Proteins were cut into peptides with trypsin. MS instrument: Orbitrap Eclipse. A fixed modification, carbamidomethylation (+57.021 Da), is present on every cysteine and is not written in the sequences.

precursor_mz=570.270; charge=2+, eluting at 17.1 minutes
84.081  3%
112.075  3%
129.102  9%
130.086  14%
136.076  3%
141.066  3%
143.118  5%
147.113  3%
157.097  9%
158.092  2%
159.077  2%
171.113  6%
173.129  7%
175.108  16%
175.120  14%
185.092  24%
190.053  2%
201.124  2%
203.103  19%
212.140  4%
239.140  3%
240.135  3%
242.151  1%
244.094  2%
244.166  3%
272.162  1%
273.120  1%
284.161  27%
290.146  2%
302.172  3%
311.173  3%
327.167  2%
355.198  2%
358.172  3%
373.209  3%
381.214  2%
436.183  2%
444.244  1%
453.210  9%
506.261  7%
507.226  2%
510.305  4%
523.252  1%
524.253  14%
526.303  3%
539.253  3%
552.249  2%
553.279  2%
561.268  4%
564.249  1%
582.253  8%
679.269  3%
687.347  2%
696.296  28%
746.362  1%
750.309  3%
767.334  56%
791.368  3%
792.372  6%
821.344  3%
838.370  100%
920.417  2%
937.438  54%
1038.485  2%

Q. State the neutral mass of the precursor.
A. Multiplying (m/z − 1.00728) by 2 gives a neutral mass of 1138.525 Da.

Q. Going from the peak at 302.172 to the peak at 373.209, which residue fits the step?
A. Gap: 71.037 | Match: alanine (A) | Residue mass: 71.037

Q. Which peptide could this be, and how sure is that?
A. TTVAANEYDR (secure, 99%)

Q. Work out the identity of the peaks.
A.
838.370,y7
767.334,y6
937.438,y8
696.296,y5
284.161,b3-H2O
185.092,b2-H2O
203.103,b2
175.108,a2
175.120,y1
453.210,y3
582.253,y4
173.129,TV-CO internal
171.113,VA internal
143.118,VA-CO internal
561.268,precursor-H2O++
302.172,b3
136.076,Imm-Y
373.209,b4
679.269,y5-NH3
821.344,y7-NH3
750.309,y6-NH3
201.124,TV internal
920.417,y8-NH3
355.198,b4-H2O
290.146,y2
1038.485,y9
244.094,NE internal
158.092,y1-NH3
436.183,y3-NH3
242.151,VAA internal
444.244,b5
273.120,y2-NH3
272.162,TVA internal

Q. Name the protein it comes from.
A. AAA+ ATPase domain-containing protein (KIW84_052310, A0A9D5ABS5, Pisum sativum), residues 338 to 347.

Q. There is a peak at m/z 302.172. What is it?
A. Ion b3 is the peak at m/z 302.172: the first 3 residues (TTV), charge 1+.

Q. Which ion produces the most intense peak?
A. The peak at m/z 838.370 belongs to y7, i.e. the last 7 residues (AANEYDR), charge 1+.